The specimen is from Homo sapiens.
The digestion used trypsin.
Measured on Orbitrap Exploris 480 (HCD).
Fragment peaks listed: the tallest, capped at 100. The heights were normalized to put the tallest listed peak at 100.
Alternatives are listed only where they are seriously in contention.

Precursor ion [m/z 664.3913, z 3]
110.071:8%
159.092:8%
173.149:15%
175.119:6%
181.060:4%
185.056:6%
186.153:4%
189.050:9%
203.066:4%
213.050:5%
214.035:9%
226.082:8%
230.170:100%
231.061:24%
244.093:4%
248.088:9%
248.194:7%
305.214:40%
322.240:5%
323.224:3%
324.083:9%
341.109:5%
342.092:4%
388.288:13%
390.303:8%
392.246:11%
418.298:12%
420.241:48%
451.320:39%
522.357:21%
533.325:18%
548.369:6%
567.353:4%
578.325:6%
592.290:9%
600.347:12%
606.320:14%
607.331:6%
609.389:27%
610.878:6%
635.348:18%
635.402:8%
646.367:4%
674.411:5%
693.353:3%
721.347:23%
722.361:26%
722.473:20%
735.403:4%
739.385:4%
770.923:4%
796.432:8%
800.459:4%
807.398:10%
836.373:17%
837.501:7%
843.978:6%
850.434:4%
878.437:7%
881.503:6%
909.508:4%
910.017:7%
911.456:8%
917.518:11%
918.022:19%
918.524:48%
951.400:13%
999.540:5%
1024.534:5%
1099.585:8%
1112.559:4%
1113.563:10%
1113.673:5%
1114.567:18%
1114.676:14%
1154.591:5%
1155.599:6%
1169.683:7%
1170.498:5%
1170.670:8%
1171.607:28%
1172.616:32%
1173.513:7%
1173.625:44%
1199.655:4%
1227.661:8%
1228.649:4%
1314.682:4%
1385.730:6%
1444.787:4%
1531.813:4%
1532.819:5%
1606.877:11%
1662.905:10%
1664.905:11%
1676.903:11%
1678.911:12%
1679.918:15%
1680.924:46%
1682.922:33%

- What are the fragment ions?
  y1 +K(tmtpro) 451.320
y2 +A 522.357
y3 +S 609.389
y4 +I 722.473
y5 +D 837.501
y6^2 +K(tmtpro) 635.402
y10^2 800.459
b1 +(tmtpro)-S 392.246
b4 +GGT 607.331
b5 +D 722.361
b7^2 +K(tmtpro)D 635.348
b9^2 +IS 735.403
b10^2 +A 770.923
tag ion 305.214

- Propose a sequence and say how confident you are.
  - (tmtpro)-SGGTDK(tmtpro)DISAK(tmtpro) [0.99]

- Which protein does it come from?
  Dystonin (DST, Q03001), residues 6116 to 6126.